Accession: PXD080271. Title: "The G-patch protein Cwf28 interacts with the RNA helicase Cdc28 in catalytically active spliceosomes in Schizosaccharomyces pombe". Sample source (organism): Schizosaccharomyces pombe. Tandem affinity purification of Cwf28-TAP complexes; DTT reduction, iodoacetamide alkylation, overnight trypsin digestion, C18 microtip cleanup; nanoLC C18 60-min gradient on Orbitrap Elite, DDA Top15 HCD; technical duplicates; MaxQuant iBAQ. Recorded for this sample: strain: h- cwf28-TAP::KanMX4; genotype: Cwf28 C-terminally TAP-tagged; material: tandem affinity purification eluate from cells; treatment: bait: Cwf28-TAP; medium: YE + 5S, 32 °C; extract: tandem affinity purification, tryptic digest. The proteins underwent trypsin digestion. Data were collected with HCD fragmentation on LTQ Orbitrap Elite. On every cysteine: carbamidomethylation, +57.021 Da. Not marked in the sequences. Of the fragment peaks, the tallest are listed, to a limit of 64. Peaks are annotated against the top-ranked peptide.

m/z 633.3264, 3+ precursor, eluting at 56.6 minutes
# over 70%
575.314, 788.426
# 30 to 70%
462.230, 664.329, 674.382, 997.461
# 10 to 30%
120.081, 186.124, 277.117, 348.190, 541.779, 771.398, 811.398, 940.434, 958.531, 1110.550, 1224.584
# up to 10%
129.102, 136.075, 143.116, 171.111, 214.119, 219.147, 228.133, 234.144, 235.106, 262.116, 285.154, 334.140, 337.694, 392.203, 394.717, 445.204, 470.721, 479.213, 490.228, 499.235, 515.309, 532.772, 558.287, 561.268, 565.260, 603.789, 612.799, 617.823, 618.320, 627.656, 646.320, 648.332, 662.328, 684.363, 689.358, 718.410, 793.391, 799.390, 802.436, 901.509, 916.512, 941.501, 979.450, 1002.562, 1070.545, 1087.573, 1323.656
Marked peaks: 234.14 (y2), 348.19 (y3), 462.23 (y4), 575.31 (y5), 674.38 (y6), 337.69 (y6^2), 788.43 (y7), 394.72 (y7^2), 901.51 (y8), 958.53 (y9), 1087.57 (y10), 617.82 (y11^2), 186.12 (b2), 565.26 (b5), 664.33 (b6), 811.40 (b7), 940.43 (b8), 470.72 (b8^2), 997.46 (b9), 499.24 (b9^2), 1110.55 (b10), 1224.58 (b11), 612.80 (b11^2), 1323.66 (b12), 662.33 (b12^2), 129.10 (y1-18), 445.20 (y4-17), 558.29 (y5-17), 771.40 (y7-17), 941.50 (y9-17), 1070.55 (y10-17), 646.32 (b6-18), 793.39 (b7-18), 979.45 (b9-18), 490.23 (b9-18^2), 603.79 (b11-18^2), 627.66 (prec-17^3), 143.12 (internal GL-28), 171.11 (internal GL), 214.12 (internal NV), 228.13 (internal LN), 277.12 (internal FE), 285.15 (internal GLN), 334.14 (internal FEG), 479.21 (internal YSEV), 120.08 (imm. F), 136.08 (imm. Y), 618.32 (y11^2+i)
What it could be:
1) GKYSEVFEGLNVLNNSK - very high
Mods: none; Formula: C84H132N22O28; Calculated monoisotopic mass: 1896.9581 Da; Precursor error: -0.4 ppm; Backbone bonds with an ion: 12 of 16; Protein's organism: Schizosaccharomyces pombe; Neutral mass: 1896.957 Da; Order not fixed by the main ion series: G1-K2, Y3-E5, S16-K17